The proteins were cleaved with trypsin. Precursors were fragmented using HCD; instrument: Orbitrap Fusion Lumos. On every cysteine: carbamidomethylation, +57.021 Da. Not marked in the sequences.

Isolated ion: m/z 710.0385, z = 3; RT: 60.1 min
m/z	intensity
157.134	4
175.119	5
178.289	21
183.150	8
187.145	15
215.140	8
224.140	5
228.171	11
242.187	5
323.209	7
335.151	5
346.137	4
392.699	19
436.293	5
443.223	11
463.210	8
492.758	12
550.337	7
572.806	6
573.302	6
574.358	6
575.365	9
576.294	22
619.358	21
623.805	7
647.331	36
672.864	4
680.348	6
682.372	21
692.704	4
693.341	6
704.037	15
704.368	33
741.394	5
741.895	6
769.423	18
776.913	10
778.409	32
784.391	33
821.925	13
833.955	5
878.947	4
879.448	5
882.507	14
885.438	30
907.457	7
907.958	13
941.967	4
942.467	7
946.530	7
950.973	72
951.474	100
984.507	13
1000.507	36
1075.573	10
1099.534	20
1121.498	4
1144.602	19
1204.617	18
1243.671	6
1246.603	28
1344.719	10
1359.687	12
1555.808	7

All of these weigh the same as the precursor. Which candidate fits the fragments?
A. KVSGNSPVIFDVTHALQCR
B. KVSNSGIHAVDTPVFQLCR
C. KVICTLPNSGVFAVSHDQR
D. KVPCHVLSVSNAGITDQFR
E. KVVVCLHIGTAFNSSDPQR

Answer: A (KVSGNSPVIFDVTHALQCR). How many b and y ions does each candidate match? 34 for A, 11 for B, 4 for C, 6 for D and 4 for E.

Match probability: 99%
Ions assigned: 175.119 is y1 | 228.171 is b2 | 335.151 is y2 | 346.137 is int SGNS | 392.699 is y6^2 | 443.223 is y7^2 | 463.210 is y3 | 492.758 is y8^2 | 572.806 is b11^2 | 573.302 is b6 | 576.294 is y4 | 623.805 is y10^2 | 647.331 is y5 | 672.864 is b13^2 | 680.348 is y11^2 | 704.037 is precursor-H2O^3 | 704.368 is precursor-NH3^3 | 741.394 is b14^2 | 741.895 is b14^2 13C | 769.423 is b8 | 776.913 is b15^2 | 778.409 is y13^2 | 784.391 is y6 | 821.925 is y14^2 | 878.947 is y15^2 | 879.448 is y15^2 13C | 882.507 is b9 | 885.438 is y7 | 907.457 is y16^2 | 907.958 is y16^2 13C | 941.967 is y17-H2O^2 | 942.467 is y17-NH3^2 | 950.973 is y17^2 | 951.474 is y17^2 13C | 984.507 is y8 | 1000.507 is y18^2 | 1099.534 is y9 | 1144.602 is b11 | 1243.671 is b12 | 1246.603 is y10 | 1344.719 is b13 | 1359.687 is y11 | 1555.808 is y13